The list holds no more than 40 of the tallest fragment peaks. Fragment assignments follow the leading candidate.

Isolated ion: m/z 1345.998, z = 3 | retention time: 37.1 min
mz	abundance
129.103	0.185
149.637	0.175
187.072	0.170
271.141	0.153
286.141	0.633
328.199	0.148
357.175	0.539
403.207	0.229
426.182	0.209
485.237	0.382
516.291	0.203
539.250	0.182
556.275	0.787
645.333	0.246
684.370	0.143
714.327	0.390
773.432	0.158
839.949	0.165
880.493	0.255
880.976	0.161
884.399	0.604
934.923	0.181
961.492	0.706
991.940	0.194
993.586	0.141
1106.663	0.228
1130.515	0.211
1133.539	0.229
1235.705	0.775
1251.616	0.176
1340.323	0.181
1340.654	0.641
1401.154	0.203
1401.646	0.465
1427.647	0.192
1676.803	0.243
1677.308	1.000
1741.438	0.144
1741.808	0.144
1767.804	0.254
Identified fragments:
y3 +NNR: 403.21
y4 +I: 516.29
y5 +E: 645.33
y6 +K: 773.43
y8 +GM: 961.49
y10 +GD: 1133.54
y12 +YM: 1427.65
y12^2+: 714.33
y15^2+ +PQD: 884.40
y16^2+ +T: 934.92
y17^2+ +N: 991.94
y24^2+: 1401.15
y29^2+: 1676.80
b2 +DA: 187.07
b3 +V: 286.14
b4 +A: 357.18
b5 +Q: 485.24
b6 +A: 556.28
b7 +K: 684.37
b9 +PV: 880.49
b10 +L: 993.59
b11 +L: 1106.66
b12 +E: 1235.71
b16^2+: 839.95
b6-17: 539.25
b17-17^2+: 880.98
precursor-17^3+: 1340.32
AQA internal: 271.14
QAK internal: 328.20
precursor-17^3+ 13C: 1340.65
y24^2+ 13C: 1401.65
Possible sequences:
#1 DAVAQAKPVLLEPMQSVYINTPQDYMGDGMKEINNR 99%
PTMs: none; Molecular formula: C174H279N47O57S3; Calculated monoisotopic mass: 4034.9540 Da; Explained intensity: 80%; Bonds covered: 21 of 35; Protein match: Elongation factor 2 (fusA, Q6LXI2); Taxon: Methanococcus maripaludis

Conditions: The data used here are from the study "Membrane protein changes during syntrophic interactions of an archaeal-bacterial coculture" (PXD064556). Species in the dataset: Nitratidesulfovibrio vulgaris str. Hildenborough and Methanococcus maripaludis S2. Recorded for this sample: material: whole cells; medium: CCMA medium, anaerobic, 37 °C; time: stationary phase. Protein cleavage by trypsin. Which instrument and fragmentation? Orbitrap Exploris 480 and HCD.